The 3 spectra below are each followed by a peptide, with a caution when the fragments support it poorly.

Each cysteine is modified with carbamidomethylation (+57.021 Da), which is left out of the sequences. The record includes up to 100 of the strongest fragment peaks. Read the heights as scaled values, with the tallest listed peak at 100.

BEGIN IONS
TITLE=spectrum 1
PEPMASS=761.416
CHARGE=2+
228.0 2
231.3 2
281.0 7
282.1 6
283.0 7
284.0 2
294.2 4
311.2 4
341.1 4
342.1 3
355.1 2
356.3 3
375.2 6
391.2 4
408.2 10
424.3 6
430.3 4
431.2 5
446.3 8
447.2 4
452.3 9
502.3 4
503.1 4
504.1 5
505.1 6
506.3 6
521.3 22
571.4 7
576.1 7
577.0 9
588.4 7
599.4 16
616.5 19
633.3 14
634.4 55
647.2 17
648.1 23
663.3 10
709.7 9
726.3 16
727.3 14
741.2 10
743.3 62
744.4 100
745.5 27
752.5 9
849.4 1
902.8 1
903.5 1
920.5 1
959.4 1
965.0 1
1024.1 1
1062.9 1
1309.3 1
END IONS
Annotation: nothing assigned
Leading candidate: no reliable match

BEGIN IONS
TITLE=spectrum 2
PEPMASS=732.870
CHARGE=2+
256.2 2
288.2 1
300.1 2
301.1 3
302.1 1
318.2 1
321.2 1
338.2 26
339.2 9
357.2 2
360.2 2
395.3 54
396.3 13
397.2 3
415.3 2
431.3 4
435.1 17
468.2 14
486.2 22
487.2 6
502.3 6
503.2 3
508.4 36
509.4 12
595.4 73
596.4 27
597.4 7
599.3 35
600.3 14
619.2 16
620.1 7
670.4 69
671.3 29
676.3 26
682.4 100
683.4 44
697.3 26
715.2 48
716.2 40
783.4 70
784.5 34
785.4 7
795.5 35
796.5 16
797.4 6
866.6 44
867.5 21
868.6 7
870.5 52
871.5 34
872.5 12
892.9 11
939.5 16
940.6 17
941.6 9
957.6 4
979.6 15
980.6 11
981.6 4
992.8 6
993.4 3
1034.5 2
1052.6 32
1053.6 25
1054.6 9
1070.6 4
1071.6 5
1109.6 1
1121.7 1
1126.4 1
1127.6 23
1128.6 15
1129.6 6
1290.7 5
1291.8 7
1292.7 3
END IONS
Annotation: nothing assigned
Leading candidate: not identified

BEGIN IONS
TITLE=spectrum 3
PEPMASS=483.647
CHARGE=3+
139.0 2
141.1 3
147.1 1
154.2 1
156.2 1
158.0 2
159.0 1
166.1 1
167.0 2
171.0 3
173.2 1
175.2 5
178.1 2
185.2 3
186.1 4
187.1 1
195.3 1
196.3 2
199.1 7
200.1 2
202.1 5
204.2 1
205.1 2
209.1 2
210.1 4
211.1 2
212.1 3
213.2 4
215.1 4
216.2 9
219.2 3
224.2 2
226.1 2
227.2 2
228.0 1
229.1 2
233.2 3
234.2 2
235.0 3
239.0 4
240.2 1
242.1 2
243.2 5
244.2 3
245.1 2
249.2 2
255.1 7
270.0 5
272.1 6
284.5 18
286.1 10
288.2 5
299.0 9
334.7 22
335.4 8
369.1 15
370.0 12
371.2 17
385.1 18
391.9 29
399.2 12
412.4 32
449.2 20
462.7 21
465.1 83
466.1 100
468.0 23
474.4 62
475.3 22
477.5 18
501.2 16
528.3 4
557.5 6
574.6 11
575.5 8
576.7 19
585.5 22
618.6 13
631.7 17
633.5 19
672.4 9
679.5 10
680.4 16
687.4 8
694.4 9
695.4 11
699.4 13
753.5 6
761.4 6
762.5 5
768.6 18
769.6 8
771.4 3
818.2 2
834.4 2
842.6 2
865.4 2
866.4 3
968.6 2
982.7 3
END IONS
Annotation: nothing assigned
Leading candidate: no reliable match

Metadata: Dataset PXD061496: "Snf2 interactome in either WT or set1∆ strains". The sample originates from Saccharomyces cerevisiae. Protease used: trypsin. The spectra were recorded on Orbitrap Fusion. Fragment masses are of low resolution, good to about 0.5 m/z.